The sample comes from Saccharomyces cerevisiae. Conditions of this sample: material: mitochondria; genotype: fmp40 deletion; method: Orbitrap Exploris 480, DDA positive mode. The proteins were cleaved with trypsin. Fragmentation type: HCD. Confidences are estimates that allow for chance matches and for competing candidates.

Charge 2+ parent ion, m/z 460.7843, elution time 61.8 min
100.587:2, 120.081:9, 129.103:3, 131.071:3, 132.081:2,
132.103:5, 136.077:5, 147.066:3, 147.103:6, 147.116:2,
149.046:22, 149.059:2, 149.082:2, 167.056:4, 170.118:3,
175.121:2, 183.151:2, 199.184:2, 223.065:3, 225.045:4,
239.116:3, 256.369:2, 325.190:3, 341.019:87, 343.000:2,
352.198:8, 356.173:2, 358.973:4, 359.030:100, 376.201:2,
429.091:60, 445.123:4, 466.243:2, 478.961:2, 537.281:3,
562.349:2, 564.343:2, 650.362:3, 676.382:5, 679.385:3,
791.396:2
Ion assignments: y1 +I at 132.103, b2 +TH at 239.116, b3 +L at 352.198, b6 +PLN at 676.382
Leading candidate: THLPLNLI
Probability: 90%
Could also be: none
Modifications: none | Chemical formula: C43H73N11O11 | Monoisotopic mass: 919.5491 Da | Error: +5.4 ppm | Share of listed intensity explained: 6% | Backbone bonds with an ion: 4 of 7 | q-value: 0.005 | Protein: MIOREX complex component 5 (MRX5, P47007) | Taxon: Saccharomyces cerevisiae | Order taken from the database: T1-H2, P4-N6